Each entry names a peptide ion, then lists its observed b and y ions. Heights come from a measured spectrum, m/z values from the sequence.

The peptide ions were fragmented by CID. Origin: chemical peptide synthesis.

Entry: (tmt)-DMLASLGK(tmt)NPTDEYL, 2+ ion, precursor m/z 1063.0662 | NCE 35
345.197 60 b1
476.238 50 b2
589.322 100 b3
637.881 40 b8++
660.359 130 b4
694.902 210 b9++
737.335 50 y6
743.429 20 b10++
747.391 70 b5
793.952 80 b11++
851.378 999 y7
860.475 60 b6
890.971 30 y14++
915.987 420 b13++
917.496 80 b7
997.519 440 b14++
1208.636 30 y8
1265.657 110 y9
1274.754 70 b8
1378.742 40 y10
1388.797 120 b9
1465.774 70 y11
1536.811 80 y12
1649.895 30 y13
1780.935 40 y14

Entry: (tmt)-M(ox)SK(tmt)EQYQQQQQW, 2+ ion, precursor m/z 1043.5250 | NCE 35
589.273 20 y4
685.363 10 b7++
717.331 60 y5
749.392 40 b8++
813.422 120 b9++
821.496 50 b3
845.390 260 y6
855.426 30 y11++
877.451 290 b10++
941.480 999 b11++
950.538 110 b4
1008.453 30 y7
1078.597 50 b5
1136.512 20 y8
1241.660 60 b6
1265.555 10 y9
1369.719 70 b7
1497.777 60 b8
1625.836 50 b9
1709.844 20 y11
1753.894 20 b10

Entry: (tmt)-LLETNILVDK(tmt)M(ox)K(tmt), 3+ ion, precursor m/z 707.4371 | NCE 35
440.788 30 y3++
686.429 999 b4
799.500 10 b10++
800.472 20 b5
889.529 10 y11++
913.556 10 b6
1240.735 20 b9

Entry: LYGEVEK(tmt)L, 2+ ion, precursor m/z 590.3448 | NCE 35
277.155 140 b2
334.176 50 b3
359.239 30 y4++
423.760 10 y5++
452.271 40 y6++
463.219 170 b4
489.360 370 y2
524.797 999 b7++
533.803 250 y7++
562.287 230 b5
618.402 649 y3
691.330 110 b6
717.471 420 y4
846.513 50 y5
903.535 500 y6

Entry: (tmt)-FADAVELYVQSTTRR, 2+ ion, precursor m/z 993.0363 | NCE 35
377.239 85 b1
432.268 12 y3
448.276 85 b2
562.315 97 y9++
563.303 792 b3
620.347 24 y5
626.836 12 y10++
634.340 134 b4
676.370 24 y11++
711.889 999 y12++
733.408 146 b5
748.406 49 y6
769.402 61 y13++
804.921 49 y14++
847.474 61 y7
862.451 292 b6
905.980 402 b14++
975.535 512 b7
1010.538 24 y8
1123.622 158 y9
1138.598 97 b8
1237.667 97 b9
1252.664 49 y10
1351.733 12 y11
1365.725 61 b10
1422.770 487 y12
1452.757 49 b11
1537.797 24 y13
1608.834 49 y14
1810.954 426 b14